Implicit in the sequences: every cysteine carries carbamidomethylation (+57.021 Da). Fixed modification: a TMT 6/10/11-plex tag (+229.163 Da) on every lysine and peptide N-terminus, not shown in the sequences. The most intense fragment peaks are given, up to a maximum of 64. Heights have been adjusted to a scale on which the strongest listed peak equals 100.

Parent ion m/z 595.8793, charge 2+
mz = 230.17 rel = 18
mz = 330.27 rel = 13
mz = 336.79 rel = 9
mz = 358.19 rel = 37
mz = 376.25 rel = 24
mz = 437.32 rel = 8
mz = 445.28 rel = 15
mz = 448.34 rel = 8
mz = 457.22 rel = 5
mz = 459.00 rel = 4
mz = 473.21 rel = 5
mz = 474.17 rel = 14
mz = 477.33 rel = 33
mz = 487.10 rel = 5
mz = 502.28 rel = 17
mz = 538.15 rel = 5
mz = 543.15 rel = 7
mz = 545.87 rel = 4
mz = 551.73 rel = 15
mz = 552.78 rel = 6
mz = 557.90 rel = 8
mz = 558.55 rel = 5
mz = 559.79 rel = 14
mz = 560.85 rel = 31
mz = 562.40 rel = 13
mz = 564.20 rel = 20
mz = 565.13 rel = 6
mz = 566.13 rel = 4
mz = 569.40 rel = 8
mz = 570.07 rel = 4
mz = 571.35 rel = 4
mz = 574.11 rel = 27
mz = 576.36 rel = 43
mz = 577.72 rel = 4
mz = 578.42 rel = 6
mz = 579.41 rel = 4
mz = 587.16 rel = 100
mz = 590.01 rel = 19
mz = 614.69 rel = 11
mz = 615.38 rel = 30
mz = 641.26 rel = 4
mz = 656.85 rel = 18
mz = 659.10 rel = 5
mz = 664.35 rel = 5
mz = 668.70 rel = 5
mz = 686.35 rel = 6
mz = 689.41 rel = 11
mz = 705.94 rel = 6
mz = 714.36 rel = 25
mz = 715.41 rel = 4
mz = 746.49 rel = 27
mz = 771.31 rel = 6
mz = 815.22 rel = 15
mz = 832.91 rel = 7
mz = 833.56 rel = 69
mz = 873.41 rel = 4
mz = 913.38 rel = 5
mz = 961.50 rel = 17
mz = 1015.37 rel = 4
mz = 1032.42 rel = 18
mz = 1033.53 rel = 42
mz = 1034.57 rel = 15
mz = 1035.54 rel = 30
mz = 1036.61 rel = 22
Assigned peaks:
mz,ion
376.25,y1
477.33,y2
576.36,y3
689.41,y4
746.49,y5
833.56,y6
358.19,b1
445.28,b2
502.28,b3
615.38,b4
714.36,b5
330.27,a1
474.17,a3
587.16,precursor-H2O^2
715.41,b5 M+1
ID: QSGIVTK
Estimated probability: 0.99
Runners-up: nothing close
Modifications: only the fixed ones
Chemical formula: C47[13C]8H97N11[15N]2O15
Error: +0.4 ppm
Share of listed intensity explained: 47%
Cleavages seen: 6 of 6
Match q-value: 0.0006
Source protein: Double zinc ribbon and ankyrin repeat-containing protein 1 (Dzank1, Q8C008)
Species: Mus musculus
Neutral mass: 1189.744 Da
Order not shown by the fragments: none

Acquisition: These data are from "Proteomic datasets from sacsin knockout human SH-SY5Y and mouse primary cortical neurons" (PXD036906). Sample species: Mus musculus. Digestion enzyme: trypsin. For these spectra the fragmentation method was CID. Fragment masses are of low resolution, good to about 0.5 m/z.